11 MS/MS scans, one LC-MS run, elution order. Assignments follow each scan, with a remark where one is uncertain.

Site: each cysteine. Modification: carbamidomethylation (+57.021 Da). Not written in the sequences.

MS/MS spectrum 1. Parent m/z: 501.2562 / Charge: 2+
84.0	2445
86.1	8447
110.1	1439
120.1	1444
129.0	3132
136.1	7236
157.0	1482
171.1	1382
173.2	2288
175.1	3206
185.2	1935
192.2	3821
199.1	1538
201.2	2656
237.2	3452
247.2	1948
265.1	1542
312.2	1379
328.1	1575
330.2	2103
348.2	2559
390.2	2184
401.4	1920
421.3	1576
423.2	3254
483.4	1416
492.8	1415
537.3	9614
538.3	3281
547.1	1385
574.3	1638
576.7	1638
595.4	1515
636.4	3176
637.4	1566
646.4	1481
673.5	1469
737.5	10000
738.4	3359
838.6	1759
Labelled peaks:
y1 +R 175.1
y4 +AGS 390.2
y5 +F 537.3
y6 +V 636.4
y7 +T 737.5
y8 +T 838.6
b2 +YT 265.1
y1-18 157.0
b2-18 247.2
b3-18 348.2
a2 237.2
immonium F 120.1
y5 iso1 538.3
y6 iso1 637.4
y7 iso1 738.4
Possible sequences:
1. YTTVFAGSR - very high

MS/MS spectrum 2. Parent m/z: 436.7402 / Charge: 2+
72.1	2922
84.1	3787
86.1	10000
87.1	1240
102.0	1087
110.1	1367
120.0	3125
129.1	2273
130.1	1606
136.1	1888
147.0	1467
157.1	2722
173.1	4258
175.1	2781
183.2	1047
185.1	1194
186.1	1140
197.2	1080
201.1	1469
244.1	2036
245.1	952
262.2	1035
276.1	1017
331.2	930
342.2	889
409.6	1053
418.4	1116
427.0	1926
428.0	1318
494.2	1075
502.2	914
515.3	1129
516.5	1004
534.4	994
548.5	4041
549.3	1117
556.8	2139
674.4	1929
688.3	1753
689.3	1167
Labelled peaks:
y1 +K 147.0
y2 +P 244.1
y3 +S 331.2
y6 +EDL 688.3
b2 +AL 185.1
y1-18 129.1
a2 157.1
immonium L/I 86.1
Possible sequences:
1. ALEDLSPK - moderate

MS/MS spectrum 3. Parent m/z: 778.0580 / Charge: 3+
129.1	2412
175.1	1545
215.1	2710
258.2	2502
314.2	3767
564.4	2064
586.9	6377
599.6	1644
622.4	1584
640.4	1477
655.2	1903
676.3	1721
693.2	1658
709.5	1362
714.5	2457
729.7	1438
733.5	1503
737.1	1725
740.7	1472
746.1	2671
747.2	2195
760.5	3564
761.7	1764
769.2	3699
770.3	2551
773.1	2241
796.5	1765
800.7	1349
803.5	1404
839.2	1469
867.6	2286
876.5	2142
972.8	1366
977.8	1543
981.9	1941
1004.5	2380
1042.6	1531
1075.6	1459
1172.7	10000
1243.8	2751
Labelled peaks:
y1 +R 175.1
y5 709.5
y6 +S 796.5
y7 +A 867.6
y14^2 800.7
y17^2 +PHK 981.9
b2 +GA 129.1
b3 +E 258.2
b15^2 769.2
y17-18^2 972.8
b16-18^2 803.5
y16^3 or b18-18^3 622.4
b7 or b14^2 733.5
Possible sequences:
1. GAELPHKPSFTQTAASVCM(ox)KR - high

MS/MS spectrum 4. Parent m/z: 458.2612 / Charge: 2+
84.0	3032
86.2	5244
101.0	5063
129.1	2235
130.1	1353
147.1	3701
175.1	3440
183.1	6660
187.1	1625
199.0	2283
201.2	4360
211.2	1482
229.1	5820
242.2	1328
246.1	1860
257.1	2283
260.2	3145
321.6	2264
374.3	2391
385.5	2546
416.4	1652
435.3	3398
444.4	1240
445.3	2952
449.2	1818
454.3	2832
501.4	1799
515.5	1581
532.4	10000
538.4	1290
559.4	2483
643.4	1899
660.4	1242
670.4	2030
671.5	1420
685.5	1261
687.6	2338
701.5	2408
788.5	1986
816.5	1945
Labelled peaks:
y1 +K 147.1
y2 +L 260.2
y4 +AL 444.4
y5 +D 559.4
b2 +EV 229.1
y1-18 129.1
y2-18 242.2
b4-18 454.3
a2 201.2
parent-18^2 449.2
immonium L/I 86.2
Possible sequences:
1. EVQDALLK - high

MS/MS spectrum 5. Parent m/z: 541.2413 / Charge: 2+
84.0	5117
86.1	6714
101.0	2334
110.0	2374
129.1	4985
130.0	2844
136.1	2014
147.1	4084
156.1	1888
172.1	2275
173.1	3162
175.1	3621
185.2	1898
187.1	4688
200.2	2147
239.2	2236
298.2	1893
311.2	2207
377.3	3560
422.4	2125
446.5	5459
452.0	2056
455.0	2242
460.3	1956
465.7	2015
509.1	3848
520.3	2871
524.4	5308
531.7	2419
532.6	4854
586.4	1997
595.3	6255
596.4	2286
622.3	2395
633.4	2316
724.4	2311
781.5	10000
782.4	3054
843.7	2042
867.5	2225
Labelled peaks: none
Possible sequences: no confident match

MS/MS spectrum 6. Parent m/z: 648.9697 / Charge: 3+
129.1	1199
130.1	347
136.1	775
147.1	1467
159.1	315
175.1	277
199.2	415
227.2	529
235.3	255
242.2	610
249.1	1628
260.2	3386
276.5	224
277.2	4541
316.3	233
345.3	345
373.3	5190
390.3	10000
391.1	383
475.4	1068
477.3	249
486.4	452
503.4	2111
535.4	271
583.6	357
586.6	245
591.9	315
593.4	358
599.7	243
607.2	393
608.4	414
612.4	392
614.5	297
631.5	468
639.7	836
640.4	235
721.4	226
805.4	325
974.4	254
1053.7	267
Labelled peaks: none
Possible sequences: no reliable match

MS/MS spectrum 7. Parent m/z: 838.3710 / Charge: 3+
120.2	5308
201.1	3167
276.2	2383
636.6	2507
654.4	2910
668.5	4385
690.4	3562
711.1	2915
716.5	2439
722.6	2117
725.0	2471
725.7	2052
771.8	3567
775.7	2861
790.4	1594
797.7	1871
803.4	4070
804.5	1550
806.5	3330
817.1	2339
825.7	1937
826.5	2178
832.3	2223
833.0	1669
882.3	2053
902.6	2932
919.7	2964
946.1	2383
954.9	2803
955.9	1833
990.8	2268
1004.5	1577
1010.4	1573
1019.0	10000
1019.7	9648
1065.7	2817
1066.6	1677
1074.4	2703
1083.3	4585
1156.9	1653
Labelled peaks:
y7 690.4
y8 +L 803.4
y9 +V 902.6
y10 +Y 1065.7
y17^3 654.4
b11^2 668.5
b12^2 +L 725.0
b13^2 +Y 806.5
y8 iso1 804.5
y10 iso1 1066.6
Possible sequences:
1. SSAM(ox)CCVRDDHLYVLGGTNGER - high

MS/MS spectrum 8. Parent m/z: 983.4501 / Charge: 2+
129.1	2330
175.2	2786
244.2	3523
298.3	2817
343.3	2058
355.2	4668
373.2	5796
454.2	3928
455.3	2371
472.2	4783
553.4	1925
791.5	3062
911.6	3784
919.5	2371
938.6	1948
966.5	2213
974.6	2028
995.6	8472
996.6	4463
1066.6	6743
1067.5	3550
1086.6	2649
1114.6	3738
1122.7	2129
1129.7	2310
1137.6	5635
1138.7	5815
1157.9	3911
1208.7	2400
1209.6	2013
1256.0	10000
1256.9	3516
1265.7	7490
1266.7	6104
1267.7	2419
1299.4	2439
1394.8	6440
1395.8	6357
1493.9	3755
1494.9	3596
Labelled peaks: none
Possible sequences: no reliable match

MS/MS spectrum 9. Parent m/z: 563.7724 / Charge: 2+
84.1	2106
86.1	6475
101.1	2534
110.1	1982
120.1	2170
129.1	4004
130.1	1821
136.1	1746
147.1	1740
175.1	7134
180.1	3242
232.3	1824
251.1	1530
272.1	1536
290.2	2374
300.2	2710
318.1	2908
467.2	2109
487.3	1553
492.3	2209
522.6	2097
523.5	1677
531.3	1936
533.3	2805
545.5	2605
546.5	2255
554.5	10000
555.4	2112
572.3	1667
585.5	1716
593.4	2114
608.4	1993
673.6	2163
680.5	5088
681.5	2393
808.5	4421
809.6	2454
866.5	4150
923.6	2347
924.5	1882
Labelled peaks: none
Possible sequences: no reliable match

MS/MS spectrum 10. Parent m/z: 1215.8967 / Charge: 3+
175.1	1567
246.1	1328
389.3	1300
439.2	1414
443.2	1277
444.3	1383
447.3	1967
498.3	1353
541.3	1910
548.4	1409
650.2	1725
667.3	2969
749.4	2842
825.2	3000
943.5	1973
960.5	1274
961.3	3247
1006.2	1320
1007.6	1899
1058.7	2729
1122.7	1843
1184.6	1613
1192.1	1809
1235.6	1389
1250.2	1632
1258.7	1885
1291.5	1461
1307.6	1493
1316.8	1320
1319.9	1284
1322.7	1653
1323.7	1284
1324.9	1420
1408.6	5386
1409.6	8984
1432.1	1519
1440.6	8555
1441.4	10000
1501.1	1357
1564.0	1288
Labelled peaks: none
Possible sequences: unidentified

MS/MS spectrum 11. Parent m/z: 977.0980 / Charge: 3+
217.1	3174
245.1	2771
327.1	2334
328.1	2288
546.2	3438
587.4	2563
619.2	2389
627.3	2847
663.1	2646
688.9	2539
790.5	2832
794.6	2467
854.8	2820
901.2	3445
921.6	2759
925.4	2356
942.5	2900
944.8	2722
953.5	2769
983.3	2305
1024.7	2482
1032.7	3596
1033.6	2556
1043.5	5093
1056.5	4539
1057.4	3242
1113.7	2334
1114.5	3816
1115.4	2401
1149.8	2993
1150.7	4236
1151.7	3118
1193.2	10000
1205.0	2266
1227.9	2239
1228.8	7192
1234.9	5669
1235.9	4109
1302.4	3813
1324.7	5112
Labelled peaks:
y7 942.5
y8 +T 1043.5
y9 +A 1114.5
y11 +PL 1324.7
y11^2 663.1
y17^2 1056.5
y18^2 +D 1113.7
y21^2 +ASA 1227.9
b5 546.2
y7-17 925.4
b14-18^2 794.6
y9 iso1 1115.4
Possible sequences:
1. DDPFASADWRAEEDPLATQFDEFEK - high

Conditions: Sample origin: Toxoplasma gondii. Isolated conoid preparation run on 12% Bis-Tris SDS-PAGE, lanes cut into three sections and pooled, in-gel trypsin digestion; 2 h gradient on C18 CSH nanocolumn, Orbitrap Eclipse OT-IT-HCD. The digest was prepared with trypsin. For these measurements the instrument was Orbitrap Eclipse. Fragments were measured at unit resolution, so match them within 0.5 m/z.